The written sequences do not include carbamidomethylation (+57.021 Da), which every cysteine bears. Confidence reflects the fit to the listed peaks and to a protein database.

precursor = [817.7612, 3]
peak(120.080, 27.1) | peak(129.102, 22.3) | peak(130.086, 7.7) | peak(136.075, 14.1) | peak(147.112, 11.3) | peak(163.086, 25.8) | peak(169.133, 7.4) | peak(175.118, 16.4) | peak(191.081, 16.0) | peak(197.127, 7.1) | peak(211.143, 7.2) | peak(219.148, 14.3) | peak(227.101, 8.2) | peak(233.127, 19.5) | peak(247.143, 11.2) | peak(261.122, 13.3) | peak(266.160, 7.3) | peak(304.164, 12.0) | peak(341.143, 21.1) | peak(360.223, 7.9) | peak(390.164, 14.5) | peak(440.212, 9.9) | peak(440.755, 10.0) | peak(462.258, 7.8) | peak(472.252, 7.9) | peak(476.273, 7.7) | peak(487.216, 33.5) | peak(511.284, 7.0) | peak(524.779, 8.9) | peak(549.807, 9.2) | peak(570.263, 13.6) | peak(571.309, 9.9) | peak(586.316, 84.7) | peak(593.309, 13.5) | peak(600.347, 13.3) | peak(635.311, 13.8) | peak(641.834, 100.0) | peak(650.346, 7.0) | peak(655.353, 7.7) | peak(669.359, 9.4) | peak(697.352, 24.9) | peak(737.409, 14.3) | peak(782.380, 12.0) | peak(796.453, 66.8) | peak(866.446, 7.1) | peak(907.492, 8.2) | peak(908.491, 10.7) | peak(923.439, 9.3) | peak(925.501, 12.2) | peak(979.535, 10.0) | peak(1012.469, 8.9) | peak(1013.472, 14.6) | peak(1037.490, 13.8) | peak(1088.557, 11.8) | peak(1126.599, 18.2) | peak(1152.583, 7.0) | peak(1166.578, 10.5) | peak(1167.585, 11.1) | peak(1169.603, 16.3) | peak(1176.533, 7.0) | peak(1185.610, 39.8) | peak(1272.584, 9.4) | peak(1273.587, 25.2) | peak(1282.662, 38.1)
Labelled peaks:
147.112 → y1 +K
360.223 → y3 +NV
586.316 → y5 +PE
796.453 → y7 +PL
925.501 → y8 +E
1088.557 → y9 +Y
1185.610 → y10 +P
593.309 → y10 2+
1282.662 → y11 +P
641.834 → y11 2+
191.081 → b1 +[Carbamyl]-F
304.164 → b2 +L
570.263 → b4 +EH
1169.603 → b10
129.102 → y1-H2O
130.086 → y1-NH3
907.492 → y8-H2O
1152.583 → b10-NH3
163.086 → a1
169.133 → internal PV-CO
197.127 → internal PV
211.143 → internal PL
219.148 → internal VF-CO
227.101 → internal EP
233.127 → internal PY-CO
247.143 → internal VF
261.122 → internal PY
266.160 → internal HK
341.143 → internal PEN
390.164 → internal PYE
440.212 → internal PENV
487.216 → internal PPYE
650.346 → internal PLPENV
697.352 → internal PPYEPL
120.080 → imm F
136.075 → imm Y
Likeliest peptide: [Carbamyl]-FLEHKGPVFAPPYEPLPENVK
ID confidence: almost certain
Modified residues: carbamylation on the N-terminus
Error: -0.7 ppm
Matched intensity: 71%
Protein match: DNA topoisomerase 1 (TOP1, P11387)
Taxon: Homo sapiens

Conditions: The biological material was derived from Homo sapiens. The sample: clinical group: histologically normal; time: fetal; material: testis; extract: basic reversed-phase peptide fractionation; method: basic reversed-phase fractionation, LTQ Orbitrap Elite; fraction: 24. Digestion of the proteins employed trypsin. Fragmentation was done with HCD.